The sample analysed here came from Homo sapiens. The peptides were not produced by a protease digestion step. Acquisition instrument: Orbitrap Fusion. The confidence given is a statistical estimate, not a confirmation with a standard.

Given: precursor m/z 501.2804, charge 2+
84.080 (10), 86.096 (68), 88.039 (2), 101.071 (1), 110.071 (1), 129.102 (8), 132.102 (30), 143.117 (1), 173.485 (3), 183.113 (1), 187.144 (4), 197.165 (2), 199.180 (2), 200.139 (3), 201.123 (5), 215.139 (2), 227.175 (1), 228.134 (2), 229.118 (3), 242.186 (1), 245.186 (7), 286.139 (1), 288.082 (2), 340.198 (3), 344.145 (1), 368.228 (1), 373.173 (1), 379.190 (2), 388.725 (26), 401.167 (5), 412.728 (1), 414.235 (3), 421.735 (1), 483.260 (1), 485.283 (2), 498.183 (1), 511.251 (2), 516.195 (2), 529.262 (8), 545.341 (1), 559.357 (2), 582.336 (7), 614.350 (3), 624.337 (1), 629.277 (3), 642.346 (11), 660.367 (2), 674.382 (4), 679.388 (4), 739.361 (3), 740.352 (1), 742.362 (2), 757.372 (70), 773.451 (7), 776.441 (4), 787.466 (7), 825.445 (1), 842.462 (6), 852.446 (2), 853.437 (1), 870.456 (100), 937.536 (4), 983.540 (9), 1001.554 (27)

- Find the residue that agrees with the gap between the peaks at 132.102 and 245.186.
  Gap 113.084: leucine or isoleucine (L/I), residue mass 113.084.

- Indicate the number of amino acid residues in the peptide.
  Its length is 9 residues.

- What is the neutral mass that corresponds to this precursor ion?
  The m/z less the proton mass (1.00728), all multiplied by 2, is 1000.546 Da.

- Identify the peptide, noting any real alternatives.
  KLGDDIDLI - 99%

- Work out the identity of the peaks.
  870.46 = b8 | 757.37 = b7 | 86.10 = imm L/I | 132.10 = y1 | 1001.55 = p | 642.35 = b6 | 84.08 = imm K-NH3 | 529.26 = b5 | 245.19 = y2 | 842.46 = a8 | 201.12 = internal-DI-CO | 401.17 = internal-LGDD | 414.24 = b4 | 229.12 = internal-DI | 739.36 = b7-H2O | 614.35 = a6 | 511.25 = b5-H2O | 742.36 = y7-H2O | 88.04 = imm D | 288.08 = internal-GDD | 852.45 = b8-H2O | 379.19 = b7++ | 227.18 = y2-H2O | 242.19 = b2 | 624.34 = b6-H2O | 853.44 = b8-NH3 | 286.14 = internal-LGD | 740.35 = b7-NH3 | 344.15 = internal-DDI

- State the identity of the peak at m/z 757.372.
  The ion b7 gives the peak at m/z 757.372; it corresponds to the first 7 residues (KLGDDID), charge 1+.

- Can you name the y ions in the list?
  y1 and y2.